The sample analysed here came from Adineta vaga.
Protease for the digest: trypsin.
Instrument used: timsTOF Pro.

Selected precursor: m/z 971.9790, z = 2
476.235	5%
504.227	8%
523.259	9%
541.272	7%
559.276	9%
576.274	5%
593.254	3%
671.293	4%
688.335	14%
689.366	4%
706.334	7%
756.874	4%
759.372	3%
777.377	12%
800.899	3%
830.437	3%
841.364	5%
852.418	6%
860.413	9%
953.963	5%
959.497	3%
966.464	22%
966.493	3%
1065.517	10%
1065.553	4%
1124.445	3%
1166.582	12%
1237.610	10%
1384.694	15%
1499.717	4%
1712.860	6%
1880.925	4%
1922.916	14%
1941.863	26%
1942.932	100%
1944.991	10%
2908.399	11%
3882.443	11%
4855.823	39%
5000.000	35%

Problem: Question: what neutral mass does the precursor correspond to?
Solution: Neutral mass = 2 × (m/z − 1.00728) = 1941.943 Da.

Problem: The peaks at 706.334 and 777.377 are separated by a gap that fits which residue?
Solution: That is a gap of 71.043, so it matches alanine (A) (residue mass 71.037).

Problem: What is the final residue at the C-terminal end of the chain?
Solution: Arginine, symbol R.

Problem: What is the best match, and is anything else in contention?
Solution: ETLSQFATVNYIDASQR - very high, 99%

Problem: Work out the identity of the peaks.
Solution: 576.274 y5, 689.366 y6, 852.418 y7, 966.464 y8, 1065.517 y9, 1166.582 y10, 1237.610 y11, 1384.694 y12, 756.874 y13++, 1712.860 y15, 559.276 b5, 706.334 b6, 777.377 b7, 541.272 b5-H2O, 688.335 b6-H2O, 759.372 b7-H2O, 860.413 b8-H2O, 959.497 b9-H2O

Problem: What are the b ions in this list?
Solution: b5, b6 and b7.